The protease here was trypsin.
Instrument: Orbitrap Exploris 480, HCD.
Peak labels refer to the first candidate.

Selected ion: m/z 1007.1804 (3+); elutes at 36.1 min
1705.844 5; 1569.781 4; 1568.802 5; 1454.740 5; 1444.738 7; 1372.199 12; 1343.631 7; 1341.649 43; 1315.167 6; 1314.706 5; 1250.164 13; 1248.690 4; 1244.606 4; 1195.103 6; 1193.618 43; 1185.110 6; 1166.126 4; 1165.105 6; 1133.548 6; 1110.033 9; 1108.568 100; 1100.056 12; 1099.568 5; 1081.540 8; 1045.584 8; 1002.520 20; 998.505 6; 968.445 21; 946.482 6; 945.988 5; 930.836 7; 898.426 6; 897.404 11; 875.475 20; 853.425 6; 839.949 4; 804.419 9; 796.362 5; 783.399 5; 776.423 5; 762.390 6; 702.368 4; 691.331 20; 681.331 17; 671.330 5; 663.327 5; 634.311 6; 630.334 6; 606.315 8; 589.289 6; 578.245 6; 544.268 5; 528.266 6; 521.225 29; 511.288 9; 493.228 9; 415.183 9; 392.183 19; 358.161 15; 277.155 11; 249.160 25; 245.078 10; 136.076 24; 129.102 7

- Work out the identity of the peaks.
  681.331 y6, 796.362 y7, 897.404 y8, 968.445 y9, 1081.540 y10, 1244.606 y11, 1341.649 y12, 671.330 y12²⁺, 1454.740 y13, 1568.802 y14, 1705.844 y15, 853.425 y15²⁺, 945.988 y17²⁺, 1002.520 y18²⁺, 1108.568 y20²⁺, 1165.105 y21²⁺, 1193.618 y22²⁺, 1250.164 y23²⁺, 1372.199 y25²⁺, 277.155 b2, 392.183 b3, 521.225 b4, 634.311 b5, 691.331 b6, 804.419 b7, 1314.706 b12, 783.399 b14²⁺, 839.949 b15²⁺, 663.327 y6-H2O, 1099.568 y20-H2O²⁺, 1100.056 y20-NH3²⁺, 1185.110 y22-NH3²⁺, 998.505 b9-H2O, 249.160 a2, 606.315 a5, 776.423 a7, 245.078 int(DE), 358.161 int(LDE), 415.183 int(DEIG), 511.288 int(PDLGK), 136.076 Imm-Y, 946.482 y17²⁺+i

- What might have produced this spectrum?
  #1 YLDEIGIPDLGKHNLPYIATDSTFGNR (very high, 99%)

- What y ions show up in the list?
  y6, y7, y8, y9, y10, y11, y12, y13, y14, y15, y17, y18, y20, y21, y22, y23 and y25.

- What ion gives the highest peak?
  The identity of the m/z 1108.568 peak is y20²⁺: the last 20 residues (PDLGKHNLPYIATDSTFGNR), charge 2+.

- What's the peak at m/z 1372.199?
  The ion y25²⁺ accounts for m/z 1372.199: the last 25 residues (DEIGIPDLGKHNLPYIATDSTFGNR), charge 2+.